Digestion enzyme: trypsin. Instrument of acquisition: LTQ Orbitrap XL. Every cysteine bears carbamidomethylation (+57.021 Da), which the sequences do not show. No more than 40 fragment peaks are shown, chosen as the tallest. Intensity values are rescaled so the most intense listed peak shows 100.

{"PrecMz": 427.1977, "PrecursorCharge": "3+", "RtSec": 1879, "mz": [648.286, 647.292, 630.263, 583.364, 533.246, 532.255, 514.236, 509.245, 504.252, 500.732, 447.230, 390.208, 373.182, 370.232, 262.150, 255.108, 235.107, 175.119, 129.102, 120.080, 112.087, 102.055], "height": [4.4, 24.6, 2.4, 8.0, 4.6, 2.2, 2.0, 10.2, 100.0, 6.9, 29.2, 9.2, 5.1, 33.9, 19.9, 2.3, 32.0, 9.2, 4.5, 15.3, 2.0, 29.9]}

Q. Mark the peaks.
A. y1+ +R = 175.119, y2+ +S = 262.150, y3+ +Q = 390.208, y4+ +G = 447.230, y5+ +G = 504.252, y9++ = 509.245, b4+ = 533.246, b5+ +N = 647.292, y3-NH3+ = 373.182, y9-NH3++ = 500.732, b5-NH3+ = 630.263, a2+ = 235.107, internal-RNNE = 514.236, imm E = 102.055, imm R-NH3 = 112.087, imm F = 120.080

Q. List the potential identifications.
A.
* DFRNNEGGQSR - near certain, 99%